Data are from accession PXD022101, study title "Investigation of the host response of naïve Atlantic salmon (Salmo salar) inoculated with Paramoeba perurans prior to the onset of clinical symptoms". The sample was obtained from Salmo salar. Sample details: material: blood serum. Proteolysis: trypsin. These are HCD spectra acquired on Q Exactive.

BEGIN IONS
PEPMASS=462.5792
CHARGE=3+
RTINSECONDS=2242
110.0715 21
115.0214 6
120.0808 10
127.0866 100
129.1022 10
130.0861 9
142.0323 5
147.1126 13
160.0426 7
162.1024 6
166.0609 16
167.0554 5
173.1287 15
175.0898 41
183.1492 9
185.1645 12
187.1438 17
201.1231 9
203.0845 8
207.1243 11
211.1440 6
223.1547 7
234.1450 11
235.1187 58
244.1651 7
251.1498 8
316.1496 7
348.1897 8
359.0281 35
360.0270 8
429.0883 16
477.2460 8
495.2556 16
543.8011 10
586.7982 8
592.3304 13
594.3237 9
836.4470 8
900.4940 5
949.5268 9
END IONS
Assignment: AMPHLEIVFNSK (secure)
Formula: C63H100N16O17S
Calculated mass: 1384.7173 Da
Share of listed intensity explained: 35%
Cleavages seen: 9 of 11
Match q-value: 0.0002
From protein: Phosphatidylcholine-sterol acyltransferase (lcat, A0A1S3KMB6)
Residues: 397-408
Organism: Salmo salar
Explained peaks: {"y1": 147.1126, "y2": 234.1450, "y3": 348.1897, "y4": 495.2556, "y5": 594.3237, "y7": 836.4470, "y8": 949.5268, "y9²⁺": 543.8011, "y10²⁺": 592.3304, "b2": 203.0845, "y1-H2O": 129.1022, "y1-NH3": 130.0861, "y4-H2O": 477.2460, "a2": 175.0898, "imm H": 110.0715, "imm F": 120.0808}